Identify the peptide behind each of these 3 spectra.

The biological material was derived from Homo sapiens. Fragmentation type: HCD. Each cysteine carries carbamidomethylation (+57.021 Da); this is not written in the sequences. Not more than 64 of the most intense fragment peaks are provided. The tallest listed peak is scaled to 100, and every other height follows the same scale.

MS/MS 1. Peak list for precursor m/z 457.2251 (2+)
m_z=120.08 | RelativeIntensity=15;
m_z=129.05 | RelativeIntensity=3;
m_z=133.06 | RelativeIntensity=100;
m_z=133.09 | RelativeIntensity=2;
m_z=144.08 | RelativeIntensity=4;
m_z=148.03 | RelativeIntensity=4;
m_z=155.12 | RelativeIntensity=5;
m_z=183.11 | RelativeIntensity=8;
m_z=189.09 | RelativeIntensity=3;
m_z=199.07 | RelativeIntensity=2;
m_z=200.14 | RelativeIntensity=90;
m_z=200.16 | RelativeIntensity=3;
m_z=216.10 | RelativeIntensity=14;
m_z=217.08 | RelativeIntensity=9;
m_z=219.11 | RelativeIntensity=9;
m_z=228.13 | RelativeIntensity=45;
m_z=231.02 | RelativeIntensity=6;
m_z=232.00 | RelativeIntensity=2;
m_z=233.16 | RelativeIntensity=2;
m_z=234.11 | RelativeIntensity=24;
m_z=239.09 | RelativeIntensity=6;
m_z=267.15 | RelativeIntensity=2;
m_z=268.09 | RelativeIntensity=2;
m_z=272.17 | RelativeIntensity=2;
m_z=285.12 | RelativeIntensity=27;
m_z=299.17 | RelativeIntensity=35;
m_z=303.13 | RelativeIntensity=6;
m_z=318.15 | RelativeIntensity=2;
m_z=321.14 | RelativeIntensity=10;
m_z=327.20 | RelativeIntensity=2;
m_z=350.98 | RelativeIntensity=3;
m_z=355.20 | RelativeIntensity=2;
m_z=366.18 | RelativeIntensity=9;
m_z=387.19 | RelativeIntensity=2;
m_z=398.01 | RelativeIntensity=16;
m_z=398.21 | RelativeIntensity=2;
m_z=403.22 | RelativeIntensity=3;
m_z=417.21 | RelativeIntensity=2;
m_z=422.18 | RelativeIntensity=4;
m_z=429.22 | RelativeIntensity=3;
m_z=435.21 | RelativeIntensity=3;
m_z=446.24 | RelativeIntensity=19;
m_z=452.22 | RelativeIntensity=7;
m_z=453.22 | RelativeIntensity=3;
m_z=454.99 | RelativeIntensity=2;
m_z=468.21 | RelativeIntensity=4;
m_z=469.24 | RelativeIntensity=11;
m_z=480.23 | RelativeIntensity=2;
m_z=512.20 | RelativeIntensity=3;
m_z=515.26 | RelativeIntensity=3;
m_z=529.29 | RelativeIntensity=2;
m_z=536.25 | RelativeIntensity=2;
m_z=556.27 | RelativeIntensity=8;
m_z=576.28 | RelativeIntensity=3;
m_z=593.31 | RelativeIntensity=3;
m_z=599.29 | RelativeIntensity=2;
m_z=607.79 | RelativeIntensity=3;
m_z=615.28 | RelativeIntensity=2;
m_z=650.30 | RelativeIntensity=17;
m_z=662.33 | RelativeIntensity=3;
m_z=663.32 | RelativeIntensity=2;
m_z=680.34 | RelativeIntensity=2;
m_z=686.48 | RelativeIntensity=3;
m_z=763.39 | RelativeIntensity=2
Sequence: NIAFFSTN - confident, 99%
Mods: none | Mass error: +1.7 ppm | From protein: Sodium/potassium-transporting ATPase subunit alpha-1 (ATP1A1, P05023) | Position in protein: 241-248 | Species: Homo sapiens | Measured neutral mass: 912.436 Da | Order taken from the database: N1-I2
Labelled peaks:
m_z=120.08 | RelativeIntensity=15 | label=immonium F;
m_z=129.05 | RelativeIntensity=3 | label=unassigned;
m_z=133.06 | RelativeIntensity=100 | label=y1;
m_z=133.09 | RelativeIntensity=2 | label=unassigned;
m_z=144.08 | RelativeIntensity=4 | label=unassigned;
m_z=148.03 | RelativeIntensity=4 | label=unassigned;
m_z=155.12 | RelativeIntensity=5 | label=unassigned;
m_z=183.11 | RelativeIntensity=8 | label=unassigned;
m_z=189.09 | RelativeIntensity=3 | label=int ST;
m_z=199.07 | RelativeIntensity=2 | label=unassigned;
m_z=200.14 | RelativeIntensity=90 | label=a2;
m_z=200.16 | RelativeIntensity=3 | label=unassigned;
m_z=216.10 | RelativeIntensity=14 | label=y2-18;
m_z=217.08 | RelativeIntensity=9 | label=y2-17;
m_z=219.11 | RelativeIntensity=9 | label=int AF;
m_z=228.13 | RelativeIntensity=45 | label=b2;
m_z=231.02 | RelativeIntensity=6 | label=unassigned;
m_z=232.00 | RelativeIntensity=2 | label=unassigned;
m_z=233.16 | RelativeIntensity=2 | label=unassigned;
m_z=234.11 | RelativeIntensity=24 | label=y2;
m_z=239.09 | RelativeIntensity=6 | label=unassigned;
m_z=267.15 | RelativeIntensity=2 | label=unassigned;
m_z=268.09 | RelativeIntensity=2 | label=unassigned;
m_z=272.17 | RelativeIntensity=2 | label=unassigned;
m_z=285.12 | RelativeIntensity=27 | label=unassigned;
m_z=299.17 | RelativeIntensity=35 | label=b3;
m_z=303.13 | RelativeIntensity=6 | label=y3-18;
m_z=318.15 | RelativeIntensity=2 | label=unassigned;
m_z=321.14 | RelativeIntensity=10 | label=y3;
m_z=327.20 | RelativeIntensity=2 | label=unassigned;
m_z=350.98 | RelativeIntensity=3 | label=unassigned;
m_z=355.20 | RelativeIntensity=2 | label=unassigned;
m_z=366.18 | RelativeIntensity=9 | label=int AFF;
m_z=387.19 | RelativeIntensity=2 | label=unassigned;
m_z=398.01 | RelativeIntensity=16 | label=unassigned;
m_z=398.21 | RelativeIntensity=2 | label=unassigned;
m_z=403.22 | RelativeIntensity=3 | label=unassigned;
m_z=417.21 | RelativeIntensity=2 | label=unassigned;
m_z=422.18 | RelativeIntensity=4 | label=unassigned;
m_z=429.22 | RelativeIntensity=3 | label=b4-17;
m_z=435.21 | RelativeIntensity=3 | label=unassigned;
m_z=446.24 | RelativeIntensity=19 | label=b4;
m_z=452.22 | RelativeIntensity=7 | label=unassigned;
m_z=453.22 | RelativeIntensity=3 | label=int AFFS;
m_z=454.99 | RelativeIntensity=2 | label=unassigned;
m_z=468.21 | RelativeIntensity=4 | label=y4;
m_z=469.24 | RelativeIntensity=11 | label=unassigned;
m_z=480.23 | RelativeIntensity=2 | label=unassigned;
m_z=512.20 | RelativeIntensity=3 | label=unassigned;
m_z=515.26 | RelativeIntensity=3 | label=unassigned;
m_z=529.29 | RelativeIntensity=2 | label=unassigned;
m_z=536.25 | RelativeIntensity=2 | label=unassigned;
m_z=556.27 | RelativeIntensity=8 | label=unassigned;
m_z=576.28 | RelativeIntensity=3 | label=b5-17;
m_z=593.31 | RelativeIntensity=3 | label=b5;
m_z=599.29 | RelativeIntensity=2 | label=unassigned;
m_z=607.79 | RelativeIntensity=3 | label=unassigned;
m_z=615.28 | RelativeIntensity=2 | label=y5;
m_z=650.30 | RelativeIntensity=17 | label=unassigned;
m_z=662.33 | RelativeIntensity=3 | label=b6-18;
m_z=663.32 | RelativeIntensity=2 | label=b6-17;
m_z=680.34 | RelativeIntensity=2 | label=b6;
m_z=686.48 | RelativeIntensity=3 | label=unassigned;
m_z=763.39 | RelativeIntensity=2 | label=b7-18

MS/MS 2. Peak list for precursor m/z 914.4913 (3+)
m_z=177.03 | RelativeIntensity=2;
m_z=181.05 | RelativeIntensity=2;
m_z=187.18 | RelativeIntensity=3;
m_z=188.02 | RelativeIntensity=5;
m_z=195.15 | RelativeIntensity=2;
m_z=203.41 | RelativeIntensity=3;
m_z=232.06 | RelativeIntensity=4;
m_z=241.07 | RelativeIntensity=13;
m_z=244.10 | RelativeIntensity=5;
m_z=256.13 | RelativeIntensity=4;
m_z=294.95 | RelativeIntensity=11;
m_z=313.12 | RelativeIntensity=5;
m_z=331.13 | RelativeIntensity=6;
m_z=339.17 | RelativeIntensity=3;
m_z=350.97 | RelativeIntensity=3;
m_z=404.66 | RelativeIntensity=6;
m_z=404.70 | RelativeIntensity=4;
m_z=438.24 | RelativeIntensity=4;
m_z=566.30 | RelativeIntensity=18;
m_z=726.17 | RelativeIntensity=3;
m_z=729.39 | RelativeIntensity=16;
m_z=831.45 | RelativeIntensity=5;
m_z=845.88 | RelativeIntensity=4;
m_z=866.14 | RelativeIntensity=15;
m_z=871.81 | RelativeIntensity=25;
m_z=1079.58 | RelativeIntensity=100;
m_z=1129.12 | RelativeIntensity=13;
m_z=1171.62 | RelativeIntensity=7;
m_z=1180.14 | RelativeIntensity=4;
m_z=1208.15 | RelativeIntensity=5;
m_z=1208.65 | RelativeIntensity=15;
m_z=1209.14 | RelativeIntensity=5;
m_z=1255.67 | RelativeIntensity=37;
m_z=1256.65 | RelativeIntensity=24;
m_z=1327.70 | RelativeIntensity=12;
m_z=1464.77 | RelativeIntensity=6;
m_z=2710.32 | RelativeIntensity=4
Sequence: GAPTGTVPQQLQVHGVQQSVPVTQER - probable, 90%
Mods: none | Mass error: +9.6 ppm | From protein: MHC class II regulatory factor RFX1 (RFX1, P22670) | Position in protein: 222-247 | Species: Homo sapiens | Measured neutral mass: 2740.452 Da | Order taken from the database: G1-A2, P3-T4, G5-T6, P8-V13, G15-V16, Q17-V20, P21-R26
Labelled peaks:
m_z=177.03 | RelativeIntensity=2 | label=unassigned;
m_z=181.05 | RelativeIntensity=2 | label=unassigned;
m_z=187.18 | RelativeIntensity=3 | label=unassigned;
m_z=188.02 | RelativeIntensity=5 | label=unassigned;
m_z=195.15 | RelativeIntensity=2 | label=unassigned;
m_z=203.41 | RelativeIntensity=3 | label=unassigned;
m_z=232.06 | RelativeIntensity=4 | label=unassigned;
m_z=241.07 | RelativeIntensity=13 | label=unassigned;
m_z=244.10 | RelativeIntensity=5 | label=unassigned;
m_z=256.13 | RelativeIntensity=4 | label=int PTG;
m_z=294.95 | RelativeIntensity=11 | label=unassigned;
m_z=313.12 | RelativeIntensity=5 | label=unassigned;
m_z=331.13 | RelativeIntensity=6 | label=unassigned;
m_z=339.17 | RelativeIntensity=3 | label=unassigned;
m_z=350.97 | RelativeIntensity=3 | label=unassigned;
m_z=404.66 | RelativeIntensity=6 | label=unassigned;
m_z=404.70 | RelativeIntensity=4 | label=unassigned;
m_z=438.24 | RelativeIntensity=4 | label=unassigned;
m_z=566.30 | RelativeIntensity=18 | label=b7-18;
m_z=726.17 | RelativeIntensity=3 | label=unassigned;
m_z=729.39 | RelativeIntensity=16 | label=y6;
m_z=831.45 | RelativeIntensity=5 | label=unassigned;
m_z=845.88 | RelativeIntensity=4 | label=unassigned;
m_z=866.14 | RelativeIntensity=15 | label=unassigned;
m_z=871.81 | RelativeIntensity=25 | label=y24^3;
m_z=1079.58 | RelativeIntensity=100 | label=y19^2;
m_z=1129.12 | RelativeIntensity=13 | label=y20^2;
m_z=1171.62 | RelativeIntensity=7 | label=y10;
m_z=1180.14 | RelativeIntensity=4 | label=unassigned;
m_z=1208.15 | RelativeIntensity=5 | label=y22^2;
m_z=1208.65 | RelativeIntensity=15 | label=unassigned;
m_z=1209.14 | RelativeIntensity=5 | label=unassigned;
m_z=1255.67 | RelativeIntensity=37 | label=unassigned;
m_z=1256.65 | RelativeIntensity=24 | label=unassigned;
m_z=1327.70 | RelativeIntensity=12 | label=y12;
m_z=1464.77 | RelativeIntensity=6 | label=y13;
m_z=2710.32 | RelativeIntensity=4 | label=unassigned

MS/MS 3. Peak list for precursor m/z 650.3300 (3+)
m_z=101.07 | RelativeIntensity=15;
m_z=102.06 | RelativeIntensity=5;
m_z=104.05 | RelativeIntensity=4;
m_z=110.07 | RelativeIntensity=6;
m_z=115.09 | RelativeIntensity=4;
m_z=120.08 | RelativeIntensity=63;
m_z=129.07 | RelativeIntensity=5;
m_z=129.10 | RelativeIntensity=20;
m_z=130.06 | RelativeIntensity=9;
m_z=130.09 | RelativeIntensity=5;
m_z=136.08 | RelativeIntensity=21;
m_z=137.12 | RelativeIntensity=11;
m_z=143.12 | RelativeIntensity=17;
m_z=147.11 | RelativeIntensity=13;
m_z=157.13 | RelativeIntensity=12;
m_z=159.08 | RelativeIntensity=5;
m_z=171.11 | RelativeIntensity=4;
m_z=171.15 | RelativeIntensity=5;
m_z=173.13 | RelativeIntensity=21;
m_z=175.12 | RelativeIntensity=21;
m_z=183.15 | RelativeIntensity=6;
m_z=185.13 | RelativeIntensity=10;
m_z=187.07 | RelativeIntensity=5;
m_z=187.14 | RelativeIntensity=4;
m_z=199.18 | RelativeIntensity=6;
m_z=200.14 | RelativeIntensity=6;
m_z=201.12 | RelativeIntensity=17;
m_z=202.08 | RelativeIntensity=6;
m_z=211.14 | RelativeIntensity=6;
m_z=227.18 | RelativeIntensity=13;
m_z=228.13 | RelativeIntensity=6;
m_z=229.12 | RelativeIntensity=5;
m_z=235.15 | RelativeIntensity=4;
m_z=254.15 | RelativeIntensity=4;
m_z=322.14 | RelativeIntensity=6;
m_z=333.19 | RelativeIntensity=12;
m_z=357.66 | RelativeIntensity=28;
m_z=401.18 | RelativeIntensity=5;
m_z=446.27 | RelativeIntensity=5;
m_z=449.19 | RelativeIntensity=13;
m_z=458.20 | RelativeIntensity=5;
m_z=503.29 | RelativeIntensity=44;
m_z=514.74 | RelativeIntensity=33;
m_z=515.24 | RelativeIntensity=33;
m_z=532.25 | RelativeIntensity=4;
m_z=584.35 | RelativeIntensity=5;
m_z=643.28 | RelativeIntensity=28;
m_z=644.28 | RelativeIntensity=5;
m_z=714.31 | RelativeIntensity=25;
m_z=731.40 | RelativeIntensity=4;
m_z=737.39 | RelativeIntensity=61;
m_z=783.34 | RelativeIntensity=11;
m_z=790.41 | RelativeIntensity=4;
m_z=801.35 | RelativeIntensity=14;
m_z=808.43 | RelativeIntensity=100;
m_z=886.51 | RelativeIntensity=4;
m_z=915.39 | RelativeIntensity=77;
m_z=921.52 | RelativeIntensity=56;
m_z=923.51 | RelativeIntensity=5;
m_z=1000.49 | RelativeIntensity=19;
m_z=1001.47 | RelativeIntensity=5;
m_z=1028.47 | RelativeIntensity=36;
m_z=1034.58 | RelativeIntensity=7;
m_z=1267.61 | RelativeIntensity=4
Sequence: RGDADQASNILASFGLSAR - confident, 99%
Mods: none | Mass error: -4.1 ppm | From protein: Matrin-3 (MATR3, P43243) | Position in protein: 102-120 | Species: Homo sapiens | Measured neutral mass: 1947.968 Da | Order taken from the database: R1-Q6, S13-F14, S17-A18
Labelled peaks:
m_z=101.07 | RelativeIntensity=15 | label=immonium Q;
m_z=102.06 | RelativeIntensity=5 | label=unassigned;
m_z=104.05 | RelativeIntensity=4 | label=unassigned;
m_z=110.07 | RelativeIntensity=6 | label=unassigned;
m_z=115.09 | RelativeIntensity=4 | label=unassigned;
m_z=120.08 | RelativeIntensity=63 | label=immonium F;
m_z=129.07 | RelativeIntensity=5 | label=unassigned;
m_z=129.10 | RelativeIntensity=20 | label=unassigned;
m_z=130.06 | RelativeIntensity=9 | label=unassigned;
m_z=130.09 | RelativeIntensity=5 | label=unassigned;
m_z=136.08 | RelativeIntensity=21 | label=unassigned;
m_z=137.12 | RelativeIntensity=11 | label=unassigned;
m_z=143.12 | RelativeIntensity=17 | label=int GL-28;
m_z=147.11 | RelativeIntensity=13 | label=unassigned;
m_z=157.13 | RelativeIntensity=12 | label=int LA-28;
m_z=159.08 | RelativeIntensity=5 | label=int AS;
m_z=171.11 | RelativeIntensity=4 | label=int GL;
m_z=171.15 | RelativeIntensity=5 | label=unassigned;
m_z=173.13 | RelativeIntensity=21 | label=int LS-28;
m_z=175.12 | RelativeIntensity=21 | label=y1;
m_z=183.15 | RelativeIntensity=6 | label=unassigned;
m_z=185.13 | RelativeIntensity=10 | label=int LA;
m_z=187.07 | RelativeIntensity=5 | label=int DA;
m_z=187.14 | RelativeIntensity=4 | label=unassigned;
m_z=199.18 | RelativeIntensity=6 | label=int IL-28;
m_z=200.14 | RelativeIntensity=6 | label=int NI-28;
m_z=201.12 | RelativeIntensity=17 | label=int LS;
m_z=202.08 | RelativeIntensity=6 | label=int SN;
m_z=211.14 | RelativeIntensity=6 | label=unassigned;
m_z=227.18 | RelativeIntensity=13 | label=int IL;
m_z=228.13 | RelativeIntensity=6 | label=int NI;
m_z=229.12 | RelativeIntensity=5 | label=unassigned;
m_z=235.15 | RelativeIntensity=4 | label=unassigned;
m_z=254.15 | RelativeIntensity=4 | label=unassigned;
m_z=322.14 | RelativeIntensity=6 | label=b6^2;
m_z=333.19 | RelativeIntensity=12 | label=y3;
m_z=357.66 | RelativeIntensity=28 | label=b7^2;
m_z=401.18 | RelativeIntensity=5 | label=b8^2;
m_z=446.27 | RelativeIntensity=5 | label=y4;
m_z=449.19 | RelativeIntensity=13 | label=b9-18^2;
m_z=458.20 | RelativeIntensity=5 | label=b9^2;
m_z=503.29 | RelativeIntensity=44 | label=y5;
m_z=514.74 | RelativeIntensity=33 | label=b10^2;
m_z=515.24 | RelativeIntensity=33 | label=unassigned;
m_z=532.25 | RelativeIntensity=4 | label=unassigned;
m_z=584.35 | RelativeIntensity=5 | label=unassigned;
m_z=643.28 | RelativeIntensity=28 | label=b6;
m_z=644.28 | RelativeIntensity=5 | label=unassigned;
m_z=714.31 | RelativeIntensity=25 | label=b7;
m_z=731.40 | RelativeIntensity=4 | label=unassigned;
m_z=737.39 | RelativeIntensity=61 | label=y7;
m_z=783.34 | RelativeIntensity=11 | label=b8-18;
m_z=790.41 | RelativeIntensity=4 | label=y8-18;
m_z=801.35 | RelativeIntensity=14 | label=b8;
m_z=808.43 | RelativeIntensity=100 | label=y8;
m_z=886.51 | RelativeIntensity=4 | label=unassigned;
m_z=915.39 | RelativeIntensity=77 | label=b9;
m_z=921.52 | RelativeIntensity=56 | label=y9;
m_z=923.51 | RelativeIntensity=5 | label=unassigned;
m_z=1000.49 | RelativeIntensity=19 | label=unassigned;
m_z=1001.47 | RelativeIntensity=5 | label=unassigned;
m_z=1028.47 | RelativeIntensity=36 | label=b10;
m_z=1034.58 | RelativeIntensity=7 | label=unassigned;
m_z=1267.61 | RelativeIntensity=4 | label=unassigned